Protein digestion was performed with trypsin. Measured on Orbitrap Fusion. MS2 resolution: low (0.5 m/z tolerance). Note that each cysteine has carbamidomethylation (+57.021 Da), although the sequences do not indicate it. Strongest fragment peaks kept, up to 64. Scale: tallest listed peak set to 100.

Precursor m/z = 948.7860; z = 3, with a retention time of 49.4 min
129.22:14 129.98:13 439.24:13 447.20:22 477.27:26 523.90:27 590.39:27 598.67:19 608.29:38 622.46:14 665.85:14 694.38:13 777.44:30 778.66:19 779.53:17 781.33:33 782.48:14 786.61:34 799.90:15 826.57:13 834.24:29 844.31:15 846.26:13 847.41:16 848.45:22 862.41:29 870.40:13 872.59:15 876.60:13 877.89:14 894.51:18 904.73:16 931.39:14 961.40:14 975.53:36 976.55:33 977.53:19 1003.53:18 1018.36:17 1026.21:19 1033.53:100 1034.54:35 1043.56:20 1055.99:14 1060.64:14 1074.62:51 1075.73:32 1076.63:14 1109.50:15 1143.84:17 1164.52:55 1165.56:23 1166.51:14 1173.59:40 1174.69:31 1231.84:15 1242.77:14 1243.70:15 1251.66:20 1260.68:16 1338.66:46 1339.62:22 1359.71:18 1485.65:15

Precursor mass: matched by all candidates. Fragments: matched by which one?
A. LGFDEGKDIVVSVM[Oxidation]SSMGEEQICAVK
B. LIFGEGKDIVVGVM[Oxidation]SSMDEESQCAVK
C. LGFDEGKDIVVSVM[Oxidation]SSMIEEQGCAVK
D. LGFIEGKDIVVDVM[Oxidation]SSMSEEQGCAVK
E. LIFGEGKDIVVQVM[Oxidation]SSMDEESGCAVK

Choose A, LGFDEGKDIVVSVM[Oxidation]SSMGEEQICAVK. Count of matched b and y ions: 15 for A, 4 for B, 12 for C, 2 for D and 1 for E.

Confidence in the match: secure, 99%
What each peak is: 129.22 is y1-H2O | 477.27 is y4 | 590.39 is y5 | 847.41 is y7 | 862.41 is b8 | 975.53 is b9 | 976.55 is y8 | 977.53 is y8 iso1 | 1033.53 is y9 | 1034.54 is y9 iso1 | 1074.62 is b10 | 1075.73 is b10 iso1 | 1164.52 is y10 | 1165.56 is y10 iso1 | 1173.59 is b11 | 1174.69 is b11 iso1 | 1242.77 is b12-H2O | 1243.70 is b12-NH3 | 1251.66 is y11 | 1260.68 is b12 | 1338.66 is y12 | 1339.62 is y12 iso1 | 1359.71 is b13 | 1485.65 is y13